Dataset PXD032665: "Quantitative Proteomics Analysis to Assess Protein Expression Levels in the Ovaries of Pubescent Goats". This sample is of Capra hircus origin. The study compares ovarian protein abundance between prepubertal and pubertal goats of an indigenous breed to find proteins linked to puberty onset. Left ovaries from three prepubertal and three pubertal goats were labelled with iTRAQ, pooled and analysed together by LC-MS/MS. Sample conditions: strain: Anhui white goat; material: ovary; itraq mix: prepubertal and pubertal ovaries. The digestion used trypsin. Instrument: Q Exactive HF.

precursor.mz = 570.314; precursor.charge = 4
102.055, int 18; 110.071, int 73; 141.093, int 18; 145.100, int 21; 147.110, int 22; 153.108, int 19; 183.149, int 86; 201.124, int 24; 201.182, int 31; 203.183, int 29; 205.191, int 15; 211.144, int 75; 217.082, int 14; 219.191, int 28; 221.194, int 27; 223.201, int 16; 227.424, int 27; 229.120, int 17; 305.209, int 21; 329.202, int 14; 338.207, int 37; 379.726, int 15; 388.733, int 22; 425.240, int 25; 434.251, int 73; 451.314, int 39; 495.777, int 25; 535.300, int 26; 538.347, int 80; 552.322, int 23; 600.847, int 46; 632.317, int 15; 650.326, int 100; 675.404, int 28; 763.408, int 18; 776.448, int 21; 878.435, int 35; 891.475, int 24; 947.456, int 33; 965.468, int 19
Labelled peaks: y1 451.314, y2 538.347, y3 675.404, y3++ 338.207, y4 776.448, y4++ 388.733, y5 891.475, y6++ 495.777, y7++ 552.322, y8++ 600.847, b1 434.251, b2 535.300, b3 650.326, b4 763.408, b5 878.435, b6 965.468, y3-H2O++ 329.202, y4-H2O++ 379.726, b3-H2O 632.317, b6-H2O 947.456, internal-LP-CO 183.149, internal-SL 201.124, internal-LP 211.144, internal-TN[+0.9840] 217.082, internal-PLVD 425.240, immonium E 102.055, immonium H 110.071, cleaved tag 305.209
Peptide candidates:
#1 [+304.2054]-ETN[+0.9840]LDSLPLVDTHSK[+304.2054] | 99%
Elemental formula: C85[13C]14H164N24[15N]2O34; Calculated monoisotopic mass: 2277.2314 Da; Intensity explained: 79%; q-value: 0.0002; Protein: Vimentin (VIM, A0A8C2RX05); Order not shown by the fragments: none